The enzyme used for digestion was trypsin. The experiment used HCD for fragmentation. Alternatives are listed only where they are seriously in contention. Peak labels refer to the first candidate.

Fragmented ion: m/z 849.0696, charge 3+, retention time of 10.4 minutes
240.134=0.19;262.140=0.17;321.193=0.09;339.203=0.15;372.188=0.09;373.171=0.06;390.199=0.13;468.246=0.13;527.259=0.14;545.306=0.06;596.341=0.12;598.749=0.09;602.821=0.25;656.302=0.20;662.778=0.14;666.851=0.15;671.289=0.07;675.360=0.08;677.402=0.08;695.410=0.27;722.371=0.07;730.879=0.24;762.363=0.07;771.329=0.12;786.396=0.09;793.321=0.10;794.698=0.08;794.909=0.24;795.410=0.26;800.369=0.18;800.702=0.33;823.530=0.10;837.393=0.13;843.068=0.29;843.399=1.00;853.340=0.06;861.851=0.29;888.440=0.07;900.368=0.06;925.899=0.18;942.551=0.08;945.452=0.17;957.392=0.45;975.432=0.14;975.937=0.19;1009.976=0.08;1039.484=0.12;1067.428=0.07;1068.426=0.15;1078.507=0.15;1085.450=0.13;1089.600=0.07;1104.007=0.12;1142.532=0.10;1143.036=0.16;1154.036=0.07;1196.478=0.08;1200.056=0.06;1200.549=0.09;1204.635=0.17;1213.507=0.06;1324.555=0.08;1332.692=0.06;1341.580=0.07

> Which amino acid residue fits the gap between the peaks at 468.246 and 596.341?
The spacing of 128.095 matches lysine (K), whose residue mass is 128.095.

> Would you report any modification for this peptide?
Yes - cyclisation to pyroglutamate on the N-terminus.

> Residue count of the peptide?
21 residues.

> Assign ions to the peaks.
240.134 -> b2, 262.140 -> y2, 321.193 -> b3-H2O, 339.203 -> b3, 372.188 -> y3-H2O, 373.171 -> y3-NH3, 390.199 -> y3, 468.246 -> b4, 527.259 -> y4, 545.306 -> b9++, 596.341 -> b5, 598.749 -> y10-NH3++, 602.821 -> b10++, 656.302 -> y5, 662.778 -> y11-NH3++, 666.851 -> b11++, 671.289 -> y11++, 677.402 -> b6-H2O, 695.410 -> b6, 722.371 -> b12-NH3++, 730.879 -> b12++, 771.329 -> y6, 786.396 -> b13-NH3++, 793.321 -> y13++, 794.909 -> b13++, 795.410 -> b13++ M+1, 843.068 -> parent-H2O+++, 843.399 -> parent-NH3+++, 853.340 -> y14-NH3++, 861.851 -> y14++, 900.368 -> y7, 925.899 -> y15++, 942.551 -> b8-H2O, 945.452 -> b16++, 957.392 -> y8, 975.432 -> y16++, 975.937 -> y16++ M+1, 1009.976 -> b17++, 1039.484 -> y17++, 1068.426 -> y9-NH3, 1078.507 -> b18++, 1085.450 -> y9, 1089.600 -> b9, 1104.007 -> y18++, 1142.532 -> b19++, 1143.036 -> b19++ M+1, 1196.478 -> y10-NH3, 1200.056 -> b20++, 1200.549 -> b20++ M+1, 1204.635 -> b10, 1213.507 -> y10, 1332.692 -> b11, 1341.580 -> y11

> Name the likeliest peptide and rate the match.
(pyro)-QKVEKVKHEDQQQGEDEHQDK, high, 99%

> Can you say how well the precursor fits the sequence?
Using the theoretical m/z of 849.0686, one obtains an error of +1.1 ppm.

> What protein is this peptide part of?
Beta-casein (CSN2, P05814), residues 34 to 54.

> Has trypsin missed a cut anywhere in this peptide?
Missed cleavages: 3; C-terminal to K2, K5 and K7.

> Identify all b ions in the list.
b2, b3, b4, b5, b6, b9, b10, b11, b12, b13, b16, b17, b18, b19 and b20.